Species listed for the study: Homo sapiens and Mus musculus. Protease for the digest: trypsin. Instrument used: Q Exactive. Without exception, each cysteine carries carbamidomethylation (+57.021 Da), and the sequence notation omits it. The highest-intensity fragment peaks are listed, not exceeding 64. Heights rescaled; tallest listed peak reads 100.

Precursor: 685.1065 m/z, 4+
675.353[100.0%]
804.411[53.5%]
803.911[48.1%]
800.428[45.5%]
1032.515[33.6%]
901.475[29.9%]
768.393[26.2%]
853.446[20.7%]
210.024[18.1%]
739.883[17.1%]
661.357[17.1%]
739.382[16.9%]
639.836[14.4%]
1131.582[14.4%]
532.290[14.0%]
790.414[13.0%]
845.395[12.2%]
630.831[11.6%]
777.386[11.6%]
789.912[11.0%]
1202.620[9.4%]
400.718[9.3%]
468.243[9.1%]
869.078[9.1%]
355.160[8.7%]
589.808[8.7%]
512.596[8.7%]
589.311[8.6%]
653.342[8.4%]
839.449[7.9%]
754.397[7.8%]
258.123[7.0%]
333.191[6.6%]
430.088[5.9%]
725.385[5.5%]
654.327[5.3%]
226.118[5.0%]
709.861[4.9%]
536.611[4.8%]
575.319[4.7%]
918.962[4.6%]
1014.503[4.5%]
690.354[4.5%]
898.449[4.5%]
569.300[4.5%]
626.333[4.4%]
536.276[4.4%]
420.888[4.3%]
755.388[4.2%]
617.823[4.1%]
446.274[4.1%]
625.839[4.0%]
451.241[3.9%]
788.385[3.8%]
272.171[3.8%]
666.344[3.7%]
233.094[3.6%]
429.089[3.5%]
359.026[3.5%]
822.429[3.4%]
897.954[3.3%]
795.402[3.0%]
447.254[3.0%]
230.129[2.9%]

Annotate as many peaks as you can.
333.191	y2
446.274	y3
575.319	y4
800.428	y6
400.718	y6²⁺
901.475	y7
451.241	y7²⁺
1032.515	y8
1131.582	y9
1202.620	y10
532.290	b10²⁺
589.311	b11²⁺
639.836	b12²⁺
675.353	b13²⁺
768.393	b14²⁺
512.596	b14³⁺
803.911	b15²⁺
536.276	b15³⁺
853.446	b16²⁺
569.300	b16³⁺
918.962	b17²⁺
1014.503	y8-H2O
630.831	b12-H2O²⁺
666.344	b13-H2O²⁺
795.402	b15-NH3²⁺
226.118	internal PQ
230.129	internal AW-CO
233.094	internal MT
258.123	internal AW
355.160	internal PQE
468.243	internal PQEL
654.327	internal PQELW
536.611	b15³⁺ 13C
589.808	b11²⁺ 13C
804.411	b15²⁺ 13C

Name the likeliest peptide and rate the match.
RKNRPPGAADNTAWAVMTPQELWK - 0.99

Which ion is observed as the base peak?
m/z 675.353 represents b13²⁺, namely the first 13 residues (RKNRPPGAADNTA), charge 2+.

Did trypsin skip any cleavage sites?
Missed after R1 and K2; count 2.

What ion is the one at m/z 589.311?
The ion at m/z 589.311 is b11²⁺, corresponding to the first 11 residues (RKNRPPGAADN), charge 2+.

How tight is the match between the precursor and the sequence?
Using the theoretical m/z of 685.1052, one obtains an error of +1.8 ppm.